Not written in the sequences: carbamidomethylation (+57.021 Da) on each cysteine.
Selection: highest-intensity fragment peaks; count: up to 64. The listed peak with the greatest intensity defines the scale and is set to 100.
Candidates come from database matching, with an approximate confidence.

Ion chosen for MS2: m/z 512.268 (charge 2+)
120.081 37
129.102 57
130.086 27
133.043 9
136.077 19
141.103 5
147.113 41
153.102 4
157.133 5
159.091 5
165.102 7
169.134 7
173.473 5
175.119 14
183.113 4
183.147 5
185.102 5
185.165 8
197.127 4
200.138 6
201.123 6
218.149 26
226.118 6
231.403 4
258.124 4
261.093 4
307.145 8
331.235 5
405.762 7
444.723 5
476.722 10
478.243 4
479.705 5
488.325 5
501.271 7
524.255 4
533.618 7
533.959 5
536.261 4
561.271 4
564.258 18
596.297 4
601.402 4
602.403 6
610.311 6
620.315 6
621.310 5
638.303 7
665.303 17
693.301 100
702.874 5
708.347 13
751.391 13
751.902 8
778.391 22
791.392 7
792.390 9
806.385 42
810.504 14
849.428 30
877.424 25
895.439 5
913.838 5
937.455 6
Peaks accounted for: 147.113 y1+ +K | 218.149 y2+ +A | 331.235 y3+ +L | 185.102 b1+ +(fo)-R | 564.258 b4+ +FTM | 693.301 b5+ +E | 806.385 b6+ +L | 877.424 b7+ +A | 129.102 y1-H2O+ | 130.086 y1-NH3+ | 200.138 y2-H2O+ | 201.123 y2-NH3+ | 536.261 a4+ | 665.303 a5+ | 778.391 a6+ | 849.428 a7+ | 120.081 imm F
Candidate sequences:
1. (fo)-RFTMELAK (0.75)
2. RFT(fo)MELAK (0.05)
3. another sequence or form (0.20)
The site of the modification is ambiguous.
Measured neutral mass: 1022.521 Da

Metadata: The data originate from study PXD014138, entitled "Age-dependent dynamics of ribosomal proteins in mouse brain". In terms of species, the sample is from Mus musculus. Recorded for this sample: strain: CD-1 IGS. The protease here was trypsin. Note that the instrument was Orbitrap Fusion.